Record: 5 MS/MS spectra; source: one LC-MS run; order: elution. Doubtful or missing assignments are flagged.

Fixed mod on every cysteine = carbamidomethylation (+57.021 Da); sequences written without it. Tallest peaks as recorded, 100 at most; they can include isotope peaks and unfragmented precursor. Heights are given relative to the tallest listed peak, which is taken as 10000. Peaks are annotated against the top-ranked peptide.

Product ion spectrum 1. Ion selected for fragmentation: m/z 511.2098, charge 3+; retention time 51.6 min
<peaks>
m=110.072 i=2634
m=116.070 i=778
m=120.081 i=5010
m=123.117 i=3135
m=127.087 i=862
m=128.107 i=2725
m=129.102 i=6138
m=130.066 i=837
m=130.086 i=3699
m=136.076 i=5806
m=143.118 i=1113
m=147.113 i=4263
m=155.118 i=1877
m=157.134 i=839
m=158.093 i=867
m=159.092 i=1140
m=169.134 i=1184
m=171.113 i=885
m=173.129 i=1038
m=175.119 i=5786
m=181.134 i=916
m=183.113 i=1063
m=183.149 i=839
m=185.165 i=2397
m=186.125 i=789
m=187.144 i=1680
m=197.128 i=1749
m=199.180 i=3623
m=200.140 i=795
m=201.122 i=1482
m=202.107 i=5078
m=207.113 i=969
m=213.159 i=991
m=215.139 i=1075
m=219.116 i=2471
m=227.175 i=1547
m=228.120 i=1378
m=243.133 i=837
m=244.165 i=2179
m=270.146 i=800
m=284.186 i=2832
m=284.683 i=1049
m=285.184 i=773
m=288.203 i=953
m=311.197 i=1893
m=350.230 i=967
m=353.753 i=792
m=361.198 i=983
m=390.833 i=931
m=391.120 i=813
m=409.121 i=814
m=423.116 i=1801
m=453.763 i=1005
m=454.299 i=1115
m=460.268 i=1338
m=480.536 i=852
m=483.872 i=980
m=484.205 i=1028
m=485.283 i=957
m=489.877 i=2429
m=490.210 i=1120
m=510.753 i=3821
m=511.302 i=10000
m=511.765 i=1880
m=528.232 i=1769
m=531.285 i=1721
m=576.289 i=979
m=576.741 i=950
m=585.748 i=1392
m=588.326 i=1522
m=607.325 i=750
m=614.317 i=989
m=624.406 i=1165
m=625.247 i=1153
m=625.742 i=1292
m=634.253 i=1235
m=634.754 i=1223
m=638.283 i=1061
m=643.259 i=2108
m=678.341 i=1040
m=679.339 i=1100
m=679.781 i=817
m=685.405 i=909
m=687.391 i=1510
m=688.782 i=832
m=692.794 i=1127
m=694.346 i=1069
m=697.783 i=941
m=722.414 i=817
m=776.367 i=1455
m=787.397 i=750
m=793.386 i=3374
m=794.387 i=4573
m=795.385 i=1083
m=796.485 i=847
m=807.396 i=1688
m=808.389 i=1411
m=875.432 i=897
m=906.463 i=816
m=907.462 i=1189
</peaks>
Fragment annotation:
158.093  y1-NH3+
159.092  imm(W)
175.119  y1+
183.113  b2-CH4SO+
219.116  a2+
361.198  y2+
390.833  y10+++
460.268  y3+
489.877  p-CH4SO+++
490.210  p-CH4SO+++ isotope
528.232  y9++
576.741  y10-H2O++
585.748  y10++
588.326  y4+
634.253  y11-H2O++
634.754  y11-H2O++ isotope
643.259  y11++
687.391  y5+
692.794  y12++
Interpretation: M[Oxidation]VDDGSGEVQVWR with a calcium ion in place of two protons (+37.947 Da) (unlocalised), probability 90%
Protein: Villin-1 (Vil1, Q62468)
Residues: 392-404
Precursor neutral mass: 1530.608 Da

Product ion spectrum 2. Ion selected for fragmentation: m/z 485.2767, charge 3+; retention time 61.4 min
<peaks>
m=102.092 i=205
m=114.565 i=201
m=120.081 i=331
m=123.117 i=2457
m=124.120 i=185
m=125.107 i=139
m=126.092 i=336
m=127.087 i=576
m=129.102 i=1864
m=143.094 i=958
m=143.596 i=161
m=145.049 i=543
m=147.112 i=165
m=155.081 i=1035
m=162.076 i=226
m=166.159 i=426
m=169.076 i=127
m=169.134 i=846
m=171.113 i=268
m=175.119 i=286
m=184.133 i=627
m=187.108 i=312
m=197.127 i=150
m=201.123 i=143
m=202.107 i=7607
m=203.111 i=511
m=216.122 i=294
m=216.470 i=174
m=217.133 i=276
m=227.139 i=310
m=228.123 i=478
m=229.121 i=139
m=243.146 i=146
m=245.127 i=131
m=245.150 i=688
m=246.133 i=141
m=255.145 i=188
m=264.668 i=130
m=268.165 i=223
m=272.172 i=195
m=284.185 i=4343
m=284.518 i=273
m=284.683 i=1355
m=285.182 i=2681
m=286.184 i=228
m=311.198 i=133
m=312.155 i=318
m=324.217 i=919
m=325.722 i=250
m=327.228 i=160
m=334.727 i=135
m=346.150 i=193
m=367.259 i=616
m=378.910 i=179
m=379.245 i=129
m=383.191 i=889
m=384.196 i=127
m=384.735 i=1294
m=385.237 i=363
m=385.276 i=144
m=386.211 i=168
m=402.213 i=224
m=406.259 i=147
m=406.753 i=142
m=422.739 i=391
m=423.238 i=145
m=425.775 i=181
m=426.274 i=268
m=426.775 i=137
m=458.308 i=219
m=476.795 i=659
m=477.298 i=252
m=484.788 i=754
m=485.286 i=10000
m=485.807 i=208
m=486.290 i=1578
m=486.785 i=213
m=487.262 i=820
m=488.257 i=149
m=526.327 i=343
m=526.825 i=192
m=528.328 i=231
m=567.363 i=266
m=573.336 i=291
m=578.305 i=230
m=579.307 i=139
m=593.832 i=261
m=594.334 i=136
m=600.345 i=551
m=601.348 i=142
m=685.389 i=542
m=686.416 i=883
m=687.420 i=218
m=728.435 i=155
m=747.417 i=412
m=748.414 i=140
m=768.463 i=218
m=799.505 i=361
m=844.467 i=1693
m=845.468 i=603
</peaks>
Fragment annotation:
120.081  imm(F)
127.087  a2+
155.081  b2+
175.119  y1+
255.145  y2-NH3+
268.165  b3+
272.172  y2+
383.191  b4+
384.196  b4+ isotope
386.211  y3+
422.739  y7++
423.238  y7++ isotope
487.262  y4+
593.832  y10++
594.334  y10++ isotope
600.345  y5+
601.348  y5+ isotope
747.417  y6+
748.414  y6+ isotope
844.467  y7+
845.468  y7+ isotope
Interpretation: [Delta:H(2)C(2)]-AGLDVKPFITNPR, probability 80%
Precursor neutral mass: 1452.808 Da

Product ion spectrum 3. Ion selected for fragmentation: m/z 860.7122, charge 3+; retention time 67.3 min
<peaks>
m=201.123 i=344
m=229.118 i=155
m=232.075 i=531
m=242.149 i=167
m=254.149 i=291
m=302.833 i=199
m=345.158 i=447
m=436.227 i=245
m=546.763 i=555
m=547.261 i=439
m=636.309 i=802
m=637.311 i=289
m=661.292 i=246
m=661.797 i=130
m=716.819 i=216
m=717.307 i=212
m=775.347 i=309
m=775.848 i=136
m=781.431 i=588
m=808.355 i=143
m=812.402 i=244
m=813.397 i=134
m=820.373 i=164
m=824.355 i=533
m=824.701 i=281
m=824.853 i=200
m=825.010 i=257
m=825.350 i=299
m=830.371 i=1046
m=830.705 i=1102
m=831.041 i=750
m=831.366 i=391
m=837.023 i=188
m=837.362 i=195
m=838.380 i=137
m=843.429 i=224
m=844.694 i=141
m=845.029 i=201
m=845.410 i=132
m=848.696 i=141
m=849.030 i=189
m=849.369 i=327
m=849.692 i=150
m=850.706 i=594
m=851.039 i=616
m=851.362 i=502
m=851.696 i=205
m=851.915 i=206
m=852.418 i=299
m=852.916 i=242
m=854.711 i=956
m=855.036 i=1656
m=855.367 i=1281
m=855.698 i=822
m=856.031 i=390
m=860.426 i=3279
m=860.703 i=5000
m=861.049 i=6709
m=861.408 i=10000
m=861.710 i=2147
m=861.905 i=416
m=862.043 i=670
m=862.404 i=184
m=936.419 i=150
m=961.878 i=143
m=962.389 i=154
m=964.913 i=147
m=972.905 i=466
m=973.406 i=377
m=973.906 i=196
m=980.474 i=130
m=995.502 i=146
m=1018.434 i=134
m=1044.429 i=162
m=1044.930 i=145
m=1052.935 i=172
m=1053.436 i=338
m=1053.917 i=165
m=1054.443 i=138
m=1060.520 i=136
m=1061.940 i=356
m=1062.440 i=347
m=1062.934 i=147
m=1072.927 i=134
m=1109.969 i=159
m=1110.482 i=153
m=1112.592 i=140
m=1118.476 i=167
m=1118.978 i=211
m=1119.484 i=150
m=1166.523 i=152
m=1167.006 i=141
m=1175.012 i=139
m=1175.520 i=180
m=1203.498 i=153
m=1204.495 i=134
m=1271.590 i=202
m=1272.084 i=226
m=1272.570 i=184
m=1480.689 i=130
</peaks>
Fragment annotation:
201.123  int(IS)
229.118  int(VE)
232.075  b2+
345.158  b3+
436.227  y3+
546.763  y9++
547.261  y4-H2O+
636.309  y5+
637.311  y5+ isotope
661.292  y11++
661.797  y11++ isotope
716.819  y12-H2O++
717.307  y12-NH3++
775.347  y13++
775.848  y13++ isotope
808.355  y7+
837.023  y21+++
837.362  y21+++ isotope
854.711  p-H2O+++
855.036  p-NH3+++
855.367  p-NH3+++ isotope
855.698  p-NH3+++ 2nd isotope
856.031  p-NH3+++ 3rd isotope
860.703  p+++
936.419  y8+
961.878  y16++
962.389  y16++ isotope
972.905  b17++
973.406  b17++ isotope
973.906  b17++ 2nd isotope
1018.434  y17++
1052.935  y18-H2O++
1053.436  y18-NH3++
1061.940  y18++
1062.440  y18++ isotope
1062.934  y18++ 2nd isotope
1072.927  b19++
1109.969  y19-NH3++
1118.476  y19++
1118.978  y19++ isotope
1119.484  y19++ 2nd isotope
1166.523  y20-NH3++
1175.012  y20++
1175.520  y20++ isotope
1203.498  b21++
Interpretation: ACLISLGYDVENDRQGDAEFNR with a potassium ion in place of a proton (+37.956 Da); the site is not settled, probability 90%
Protein: Alpha-actinin-4 (Actn4, P57780)
Residues: 793-814
Precursor neutral mass: 2579.115 Da

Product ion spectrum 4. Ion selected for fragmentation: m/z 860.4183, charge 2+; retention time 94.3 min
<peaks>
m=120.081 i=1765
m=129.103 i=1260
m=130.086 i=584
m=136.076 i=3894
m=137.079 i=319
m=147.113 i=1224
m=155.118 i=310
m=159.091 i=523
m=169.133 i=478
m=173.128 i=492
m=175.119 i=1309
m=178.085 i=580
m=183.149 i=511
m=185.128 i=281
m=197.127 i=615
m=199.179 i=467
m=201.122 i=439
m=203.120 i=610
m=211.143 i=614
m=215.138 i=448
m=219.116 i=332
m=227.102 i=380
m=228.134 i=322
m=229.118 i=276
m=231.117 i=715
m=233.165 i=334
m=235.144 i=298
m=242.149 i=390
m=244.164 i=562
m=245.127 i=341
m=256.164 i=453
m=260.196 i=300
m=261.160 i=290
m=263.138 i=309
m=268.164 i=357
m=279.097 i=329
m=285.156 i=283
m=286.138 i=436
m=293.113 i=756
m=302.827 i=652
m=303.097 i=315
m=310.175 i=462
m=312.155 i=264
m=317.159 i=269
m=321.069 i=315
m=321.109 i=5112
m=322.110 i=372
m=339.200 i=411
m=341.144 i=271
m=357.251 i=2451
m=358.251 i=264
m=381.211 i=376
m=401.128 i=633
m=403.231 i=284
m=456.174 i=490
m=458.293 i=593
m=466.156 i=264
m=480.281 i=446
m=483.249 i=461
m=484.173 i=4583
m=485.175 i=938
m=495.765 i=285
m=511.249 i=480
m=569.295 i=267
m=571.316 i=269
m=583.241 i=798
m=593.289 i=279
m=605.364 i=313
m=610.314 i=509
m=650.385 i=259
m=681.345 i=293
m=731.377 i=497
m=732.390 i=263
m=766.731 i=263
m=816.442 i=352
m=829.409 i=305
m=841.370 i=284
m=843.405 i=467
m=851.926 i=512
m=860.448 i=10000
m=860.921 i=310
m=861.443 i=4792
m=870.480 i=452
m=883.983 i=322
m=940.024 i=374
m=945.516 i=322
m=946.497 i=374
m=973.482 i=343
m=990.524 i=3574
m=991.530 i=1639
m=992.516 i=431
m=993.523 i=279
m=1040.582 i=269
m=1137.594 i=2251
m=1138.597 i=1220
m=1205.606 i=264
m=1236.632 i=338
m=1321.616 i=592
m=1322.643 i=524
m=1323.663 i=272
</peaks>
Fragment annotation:
120.081  imm(F)
129.103  y1-H2O+
130.086  y1-NH3+
136.076  imm(Y)
137.079  imm(Y) isotope
147.113  y1+
178.085  a1+
227.102  int(PE)
235.144  int(YV-CO)
245.127  int(FP)
263.138  int(YV)
279.097  int(DY)
285.156  int(NGL)
293.113  a2+
303.097  b2-H2O+
310.175  y2+
321.109  b2+
322.110  b2+ isotope
341.144  int(PEN)
381.211  y3+
456.174  a3+
466.156  b3-H2O+
480.281  y4+
484.173  b3+
485.175  b3+ isotope
495.765  y9++
511.249  int(PENGL)
569.295  y10++
583.241  b4+
610.314  y11-NH3++
650.385  y6+
990.524  y9+
991.530  y9+ isotope
1137.594  y10+
1138.597  y10+ isotope
1321.616  b11-H2O+
Interpretation: [Acetyl]-YDYVFPENGLVAYK, probability 80%
Precursor neutral mass: 1718.822 Da

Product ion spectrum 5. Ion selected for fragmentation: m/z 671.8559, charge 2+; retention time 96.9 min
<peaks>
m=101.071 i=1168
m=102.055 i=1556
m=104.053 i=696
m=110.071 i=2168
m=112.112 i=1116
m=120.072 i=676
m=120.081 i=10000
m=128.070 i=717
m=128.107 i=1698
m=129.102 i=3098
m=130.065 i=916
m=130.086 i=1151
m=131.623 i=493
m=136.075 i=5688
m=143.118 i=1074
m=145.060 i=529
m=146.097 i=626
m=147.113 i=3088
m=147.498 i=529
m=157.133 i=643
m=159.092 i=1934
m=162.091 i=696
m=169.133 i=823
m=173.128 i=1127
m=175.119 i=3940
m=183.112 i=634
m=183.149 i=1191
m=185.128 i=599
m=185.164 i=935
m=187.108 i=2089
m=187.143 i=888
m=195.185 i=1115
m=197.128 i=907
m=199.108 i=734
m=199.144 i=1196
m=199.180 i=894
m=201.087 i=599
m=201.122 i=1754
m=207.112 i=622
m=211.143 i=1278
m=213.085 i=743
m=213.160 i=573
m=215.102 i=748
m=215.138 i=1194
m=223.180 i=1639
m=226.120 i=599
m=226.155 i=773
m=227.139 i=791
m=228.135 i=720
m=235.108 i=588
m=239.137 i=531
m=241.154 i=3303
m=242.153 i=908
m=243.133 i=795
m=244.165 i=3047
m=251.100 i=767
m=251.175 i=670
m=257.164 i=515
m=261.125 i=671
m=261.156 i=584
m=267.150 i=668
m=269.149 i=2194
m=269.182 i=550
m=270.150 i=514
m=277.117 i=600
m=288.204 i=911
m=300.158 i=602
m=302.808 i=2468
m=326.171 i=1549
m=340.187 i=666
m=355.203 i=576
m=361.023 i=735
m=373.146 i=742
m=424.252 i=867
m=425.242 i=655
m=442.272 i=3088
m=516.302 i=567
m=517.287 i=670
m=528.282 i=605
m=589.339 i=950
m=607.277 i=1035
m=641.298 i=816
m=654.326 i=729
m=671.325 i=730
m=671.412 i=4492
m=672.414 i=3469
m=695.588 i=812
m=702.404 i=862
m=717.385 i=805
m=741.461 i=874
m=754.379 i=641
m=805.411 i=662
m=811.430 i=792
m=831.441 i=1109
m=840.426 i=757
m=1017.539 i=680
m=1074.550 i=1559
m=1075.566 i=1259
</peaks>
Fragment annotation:
102.055  imm(E)
112.112  a1+
120.081  imm(F)
129.102  y1-H2O+
130.086  y1-NH3+
147.113  y1+
159.092  imm(W)
226.155  y2-H2O+
227.139  y2-NH3+
241.154  a2+
244.165  y2+
269.149  b2+
270.150  b2+ isotope
326.171  b3+
424.252  y4-H2O+
425.242  y4-NH3+
442.272  y4+
589.339  y5+
641.298  b5+
702.404  y6+
754.379  b6+
1017.539  y8+
1074.550  y9+
Interpretation: [Delta:H(2)C(2)]-LEGWELFPTPK, probability 85%
Protein: NADH dehydrogenase [ubiquinone] 1 alpha subcomplex subunit 11 (Ndufa11, Q9D8B4)
Residues: 130-140
Precursor neutral mass: 1341.697 Da
Stretches of unproven order: L1-E2, W4-E5, P8-T9

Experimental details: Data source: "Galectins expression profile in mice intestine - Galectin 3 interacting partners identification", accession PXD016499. organism=Mus musculus. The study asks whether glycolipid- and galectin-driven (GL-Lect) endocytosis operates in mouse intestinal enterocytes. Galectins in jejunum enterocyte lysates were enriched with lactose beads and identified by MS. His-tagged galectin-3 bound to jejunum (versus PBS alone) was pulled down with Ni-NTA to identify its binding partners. Conditions of this sample: strain: C57BL/6; material: jejunum enterocytes. Proteolytic enzyme: trypsin. The data were collected using HCD fragmentation.